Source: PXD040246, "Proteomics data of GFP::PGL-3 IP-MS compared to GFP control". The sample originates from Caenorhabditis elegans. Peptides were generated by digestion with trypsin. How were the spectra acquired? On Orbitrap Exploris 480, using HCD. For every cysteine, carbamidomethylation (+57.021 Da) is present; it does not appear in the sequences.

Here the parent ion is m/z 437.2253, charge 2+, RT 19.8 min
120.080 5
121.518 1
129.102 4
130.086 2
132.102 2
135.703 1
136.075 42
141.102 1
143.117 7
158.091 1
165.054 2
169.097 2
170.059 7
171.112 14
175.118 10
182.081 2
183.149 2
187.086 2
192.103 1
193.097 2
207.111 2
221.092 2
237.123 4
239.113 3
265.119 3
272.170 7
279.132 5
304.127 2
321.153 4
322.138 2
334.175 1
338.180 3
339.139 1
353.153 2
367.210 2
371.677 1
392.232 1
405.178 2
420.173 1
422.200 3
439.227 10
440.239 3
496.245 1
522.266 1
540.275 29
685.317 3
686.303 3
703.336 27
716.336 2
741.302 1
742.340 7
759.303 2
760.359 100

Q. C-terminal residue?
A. Arginine, written R.

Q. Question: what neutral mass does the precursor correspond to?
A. The value is 872.436 Da, the product of (m/z − 1.00728) and 2.

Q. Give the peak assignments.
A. 175.118 y1 +R, 338.180 y2 +Y, 439.227 y3 +T, 540.275 y4 +T, 703.336 y5 +Y, 760.359 y6 +G, 171.112 b2 +IG, 334.175 b3 +Y, 158.091 y1-NH3, 321.153 y2-NH3, 422.200 y3-NH3, 522.266 y4-H2O, 371.677 y6-H2O²⁺, 143.117 a2, 193.097 int. GY-CO, 221.092 int. GY, 237.123 int. YT-CO, 265.119 int. YT, 304.127 int. GYT-H2O, 322.138 int. GYT, 136.075 immonium Y

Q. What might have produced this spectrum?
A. IGYTTYR, probability 99%

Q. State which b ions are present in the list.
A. b2 and b3.

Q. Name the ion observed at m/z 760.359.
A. It is y6 at m/z 760.359: the last 6 residues (GYTTYR), charge 1+.

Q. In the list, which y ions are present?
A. y1, y2, y3, y4, y5 and y6.

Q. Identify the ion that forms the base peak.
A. m/z 760.359 is assigned as y6, that is, the last 6 residues (GYTTYR), charge 1+.